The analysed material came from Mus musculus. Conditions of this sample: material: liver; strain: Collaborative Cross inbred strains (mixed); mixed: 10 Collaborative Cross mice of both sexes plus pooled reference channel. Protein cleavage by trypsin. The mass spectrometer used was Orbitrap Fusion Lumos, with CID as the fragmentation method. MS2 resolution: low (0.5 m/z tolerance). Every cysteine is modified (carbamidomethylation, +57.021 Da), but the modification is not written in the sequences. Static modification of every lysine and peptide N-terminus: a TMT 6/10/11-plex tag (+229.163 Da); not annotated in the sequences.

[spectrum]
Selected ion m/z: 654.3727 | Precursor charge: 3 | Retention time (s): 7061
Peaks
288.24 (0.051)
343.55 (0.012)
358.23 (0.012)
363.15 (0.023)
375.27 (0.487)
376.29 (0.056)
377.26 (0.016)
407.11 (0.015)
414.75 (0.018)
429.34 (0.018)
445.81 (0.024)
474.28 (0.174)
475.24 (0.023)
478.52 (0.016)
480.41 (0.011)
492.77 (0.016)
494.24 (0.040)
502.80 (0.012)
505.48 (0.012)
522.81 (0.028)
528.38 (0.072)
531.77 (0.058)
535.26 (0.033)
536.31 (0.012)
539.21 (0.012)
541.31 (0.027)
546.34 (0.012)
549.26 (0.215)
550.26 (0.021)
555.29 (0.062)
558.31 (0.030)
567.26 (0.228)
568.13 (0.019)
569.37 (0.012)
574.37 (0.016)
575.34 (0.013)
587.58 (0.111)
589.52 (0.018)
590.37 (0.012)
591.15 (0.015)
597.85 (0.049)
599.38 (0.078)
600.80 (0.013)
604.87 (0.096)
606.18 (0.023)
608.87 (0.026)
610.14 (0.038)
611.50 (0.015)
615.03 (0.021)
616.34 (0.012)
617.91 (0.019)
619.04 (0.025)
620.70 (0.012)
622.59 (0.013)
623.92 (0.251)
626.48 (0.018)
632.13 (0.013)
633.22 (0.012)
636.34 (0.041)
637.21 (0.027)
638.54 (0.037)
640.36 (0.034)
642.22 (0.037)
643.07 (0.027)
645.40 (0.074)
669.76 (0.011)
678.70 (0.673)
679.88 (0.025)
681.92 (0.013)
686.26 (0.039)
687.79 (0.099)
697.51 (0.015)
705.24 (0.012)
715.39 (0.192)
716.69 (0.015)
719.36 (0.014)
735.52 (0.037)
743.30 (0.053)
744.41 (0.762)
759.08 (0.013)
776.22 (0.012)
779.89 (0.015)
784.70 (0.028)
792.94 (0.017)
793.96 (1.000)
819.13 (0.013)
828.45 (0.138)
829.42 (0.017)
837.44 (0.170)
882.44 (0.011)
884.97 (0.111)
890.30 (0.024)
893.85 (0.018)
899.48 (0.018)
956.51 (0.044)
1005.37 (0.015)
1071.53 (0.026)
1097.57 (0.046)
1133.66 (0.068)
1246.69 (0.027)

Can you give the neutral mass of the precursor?
Multiplying (m/z − 1.00728) by 3 gives a neutral mass of 1960.096 Da.

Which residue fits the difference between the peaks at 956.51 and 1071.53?
With a residue mass of 115.03, aspartate (D) matches the gap of 115.02.

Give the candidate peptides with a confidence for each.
{"GAAVASGFDGAIQLVSLR": 0.99}

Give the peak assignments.
y2+ = 288.24, y3+ = 375.27, y3+ 13C = 376.29, y4+ = 474.28, y4+ 13C = 475.24, b4+ = 528.38, b10++ = 531.77, b11++ = 567.26, y5+ = 587.58, b5+ = 599.38, y11++ = 610.14, b12++ = 623.92, y12++ = 638.54, b13-H2O++ = 678.70, b13++ = 687.79, y6+ = 715.39, b7+ = 743.30, b14++ = 744.41, b15++ = 793.96, y7+ = 828.45, y7+ 13C = 829.42, b16++ = 837.44, b17-H2O++ = 884.97, y9+ = 956.51, y10+ = 1071.53, b11+ = 1133.66, b12+ = 1246.69

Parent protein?
Agrin (Agrn, A2ASQ1), residues 1663 to 1680.

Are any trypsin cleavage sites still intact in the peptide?
No missed sites.

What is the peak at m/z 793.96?
The signal at m/z 793.96 corresponds to b15++, namely the first 15 residues (GAAVASGFDGAIQLV), charge 2+.